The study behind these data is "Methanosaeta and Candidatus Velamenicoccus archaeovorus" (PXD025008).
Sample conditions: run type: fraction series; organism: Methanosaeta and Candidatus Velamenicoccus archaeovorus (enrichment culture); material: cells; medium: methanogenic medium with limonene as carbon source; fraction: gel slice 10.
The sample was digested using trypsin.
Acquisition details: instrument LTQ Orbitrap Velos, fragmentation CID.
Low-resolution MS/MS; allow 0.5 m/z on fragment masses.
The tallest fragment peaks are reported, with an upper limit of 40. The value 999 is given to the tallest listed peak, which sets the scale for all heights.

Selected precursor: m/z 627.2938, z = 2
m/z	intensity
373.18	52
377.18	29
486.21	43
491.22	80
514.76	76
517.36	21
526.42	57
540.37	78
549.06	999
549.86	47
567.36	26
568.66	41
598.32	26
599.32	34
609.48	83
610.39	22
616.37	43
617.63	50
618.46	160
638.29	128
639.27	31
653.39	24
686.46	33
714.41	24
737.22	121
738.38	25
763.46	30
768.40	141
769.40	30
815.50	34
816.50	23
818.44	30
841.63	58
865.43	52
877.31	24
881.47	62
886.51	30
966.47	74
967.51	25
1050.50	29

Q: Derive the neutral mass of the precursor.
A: It comes to 1252.573 Da, via (m/z − 1.00728) × 2.

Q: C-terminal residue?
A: That is lysine (K).

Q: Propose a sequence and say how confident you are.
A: VGMTQVFGDDGK
Estimated confidence: secure, 99%

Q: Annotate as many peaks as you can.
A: 491.22 = y(5); 638.29 = y(6) +F; 737.22 = y(7) +V; 865.43 = y(8) +Q; 966.47 = y(9) +T; 549.06 = y(10)^2 +M; 517.36 = b(5); 616.37 = b(6) +V; 763.46 = b(7) +F; 1050.50 = b(10) +GDD; 598.32 = b(6)-H2O; 599.32 = b(6)-NH3; 618.46 = precursor-H2O^2; 639.27 = y(6)+i; 738.38 = y(7)+i; 967.51 = y(9)+i